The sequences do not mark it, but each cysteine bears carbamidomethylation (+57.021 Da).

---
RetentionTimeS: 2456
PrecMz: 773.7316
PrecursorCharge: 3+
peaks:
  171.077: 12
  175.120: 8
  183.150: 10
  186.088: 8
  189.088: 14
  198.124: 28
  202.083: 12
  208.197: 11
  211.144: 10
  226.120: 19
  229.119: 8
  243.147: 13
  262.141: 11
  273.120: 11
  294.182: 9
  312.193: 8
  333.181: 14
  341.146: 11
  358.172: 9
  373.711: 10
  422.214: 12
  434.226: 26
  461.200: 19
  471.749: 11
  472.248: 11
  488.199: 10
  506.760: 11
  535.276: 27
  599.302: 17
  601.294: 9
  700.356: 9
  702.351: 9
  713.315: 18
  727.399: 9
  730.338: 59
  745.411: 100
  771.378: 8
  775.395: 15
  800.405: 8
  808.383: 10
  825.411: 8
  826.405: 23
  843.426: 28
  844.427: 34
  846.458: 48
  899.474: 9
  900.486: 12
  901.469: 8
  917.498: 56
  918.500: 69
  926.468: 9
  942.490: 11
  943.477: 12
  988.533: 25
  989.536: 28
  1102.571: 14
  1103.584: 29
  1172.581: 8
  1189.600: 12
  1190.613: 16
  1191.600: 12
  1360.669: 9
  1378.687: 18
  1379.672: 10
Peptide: (+43.01)-KADGSLDIVSTSNAATPLTTADK
How sure: more likely than not, 70%
Other contenders: K(+43.01)ADGSLDIVSTSNAATPLTTADK (less likely, 20%)
Too few site-determining ions to place the modification firmly.
Neutral mass: 2318.173 Da
Peak labels (first sequence): 745.411 = y(7), 730.338 = b(7), 917.498 = y(9), 846.458 = y(8), 844.427 = y(17)-NH3 2+, 989.536 = y(10) iso1, 843.426 = b(8), 535.276 = y(5), 434.226 = y(4), 988.533 = y(10), 826.405 = b(8)-NH3, 226.120 = b(2)-NH3, 713.315 = b(7)-NH3, 599.302 = internal PLTTAD, 1190.613 = y(12) iso1, 189.088 = internal ST, 333.181 = y(3), 1102.571 = y(11), 243.147 = b(2), 422.214 = b(8) 2+, 900.486 = y(18)-H2O 2+, 943.477 = b(19) 2+, 202.083 = internal SN, 1189.600 = y(12), 171.077 = b(3)-NH3 2+, 472.248 = b(9) 2+ iso1, 341.146 = b(3)-NH3, 471.749 = b(9) 2+, 942.490 = b(9), 262.141 = y(2), 273.120 = internal SNA, 183.150 = internal PL-CO, 211.144 = internal PL, 358.172 = b(3), 1360.669 = y(14)-NH3, 899.474 = y(9)-H2O, 294.182 = internal TPL-H2O, 727.399 = y(7)-H2O, 186.088 = internal NA, 312.193 = internal TPL, 825.411 = b(8)-H2O, 1172.581 = y(12)-NH3, 229.119 = internal LD

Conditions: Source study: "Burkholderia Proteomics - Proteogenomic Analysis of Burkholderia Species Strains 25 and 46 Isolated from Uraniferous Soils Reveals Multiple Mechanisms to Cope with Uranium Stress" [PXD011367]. The biological material was derived from Burkholderia sp. H5.7(2011). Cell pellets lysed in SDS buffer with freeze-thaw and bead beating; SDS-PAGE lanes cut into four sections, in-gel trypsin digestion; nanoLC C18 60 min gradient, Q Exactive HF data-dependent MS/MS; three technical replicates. Experimental condition: strain: SRS-46; genome: SAMN08567954; material: cells; treatment: uranyl nitrate; dose: 1000 µM uranium; time: 1 day; medium: 4 M medium with 0.04% yeast extract. The proteins were cleaved with trypsin.